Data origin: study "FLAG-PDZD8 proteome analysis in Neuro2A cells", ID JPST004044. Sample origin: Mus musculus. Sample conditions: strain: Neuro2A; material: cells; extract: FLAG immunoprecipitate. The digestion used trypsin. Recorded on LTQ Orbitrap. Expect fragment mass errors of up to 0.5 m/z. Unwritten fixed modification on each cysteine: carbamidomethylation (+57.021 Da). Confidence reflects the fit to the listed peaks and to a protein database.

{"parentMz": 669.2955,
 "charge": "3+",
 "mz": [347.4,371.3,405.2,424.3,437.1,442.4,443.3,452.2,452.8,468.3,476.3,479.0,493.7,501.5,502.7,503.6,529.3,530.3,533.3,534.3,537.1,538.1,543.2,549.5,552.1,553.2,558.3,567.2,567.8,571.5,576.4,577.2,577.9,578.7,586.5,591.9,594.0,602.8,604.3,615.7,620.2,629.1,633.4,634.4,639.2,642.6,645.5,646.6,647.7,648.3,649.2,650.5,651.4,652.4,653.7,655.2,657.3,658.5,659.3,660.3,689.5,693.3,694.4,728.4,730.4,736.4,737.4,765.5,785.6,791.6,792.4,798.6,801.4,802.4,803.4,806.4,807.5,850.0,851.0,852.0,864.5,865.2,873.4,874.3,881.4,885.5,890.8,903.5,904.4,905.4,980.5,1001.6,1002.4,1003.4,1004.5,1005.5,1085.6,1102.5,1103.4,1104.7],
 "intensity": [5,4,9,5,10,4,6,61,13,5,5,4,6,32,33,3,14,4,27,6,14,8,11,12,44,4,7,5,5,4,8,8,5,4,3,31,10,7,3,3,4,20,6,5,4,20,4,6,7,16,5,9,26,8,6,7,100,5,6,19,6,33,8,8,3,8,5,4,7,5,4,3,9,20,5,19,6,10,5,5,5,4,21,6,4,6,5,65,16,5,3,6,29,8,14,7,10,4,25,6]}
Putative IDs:
#1 CQ(-nh3)EKCLAETPLCGATER | moderate
Neutral mass: 2004.865 Da
Identified fragments:
405.2  y3
437.1  b7++
452.2  y8++
476.3  y4
501.5  b8++
502.7  y9++
529.3  b4
530.3  b4 isotope
533.3  y5
534.3  y5 isotope
543.2  b9-H2O++
552.1  b9++
591.9  b10-H2O++
602.8  y11++
648.3  b11-H2O++
650.5  y12-H2O++
657.3  b11++
693.3  y6
694.4  y6 isotope
801.4  b14++
802.4  b6
806.4  y7
807.5  y7 isotope
873.4  b7
874.3  b7 isotope
903.5  y8
904.4  y8 isotope
1002.4  b8
1003.4  b8 isotope
1004.5  y9
1005.5  y9 isotope
1103.4  b9